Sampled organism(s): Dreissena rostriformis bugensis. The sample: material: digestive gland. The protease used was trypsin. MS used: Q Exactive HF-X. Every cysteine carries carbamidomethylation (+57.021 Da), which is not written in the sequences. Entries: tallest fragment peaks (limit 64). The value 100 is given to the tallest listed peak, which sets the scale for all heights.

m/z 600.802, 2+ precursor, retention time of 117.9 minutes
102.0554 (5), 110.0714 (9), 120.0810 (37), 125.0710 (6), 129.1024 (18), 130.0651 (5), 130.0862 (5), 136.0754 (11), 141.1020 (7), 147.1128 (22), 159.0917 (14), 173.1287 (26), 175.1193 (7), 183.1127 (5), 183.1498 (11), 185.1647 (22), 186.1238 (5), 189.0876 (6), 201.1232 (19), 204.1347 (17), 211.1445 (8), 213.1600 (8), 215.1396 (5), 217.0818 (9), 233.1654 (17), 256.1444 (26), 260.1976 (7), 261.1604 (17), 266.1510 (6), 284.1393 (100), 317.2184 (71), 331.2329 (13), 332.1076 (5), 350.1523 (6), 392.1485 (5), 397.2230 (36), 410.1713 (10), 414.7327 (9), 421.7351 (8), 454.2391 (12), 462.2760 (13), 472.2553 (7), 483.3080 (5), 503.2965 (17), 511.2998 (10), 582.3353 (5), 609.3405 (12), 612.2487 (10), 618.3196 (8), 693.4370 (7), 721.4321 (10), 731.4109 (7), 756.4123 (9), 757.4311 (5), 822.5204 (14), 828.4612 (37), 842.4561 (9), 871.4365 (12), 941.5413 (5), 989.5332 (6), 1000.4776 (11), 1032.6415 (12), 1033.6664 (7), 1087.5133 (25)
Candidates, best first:
  ISEDFFMAIK, probability 0.99
Mods: none; Chemical formula: C56H85N11O16S; Calculated mass: 1199.5896 Da; Matched intensity: 29%; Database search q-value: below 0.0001; From protein: Uncharacterized protein (DPMN_140713, A0A9D4JGX8); Residues: 14-23
Fragment ions:
102.06 immonium E
120.08 immonium F
129.10 y1-H2O
130.09 y1-NH3
147.11 y1
173.13 a2
183.11 b2-H2O
201.12 b2
260.20 y2
331.23 y3
332.11 internal-SED
350.15 internal-FMA
410.17 internal-DFF
462.28 y4
609.34 y5
756.41 y6
871.44 y7
1000.48 y8
1087.51 y9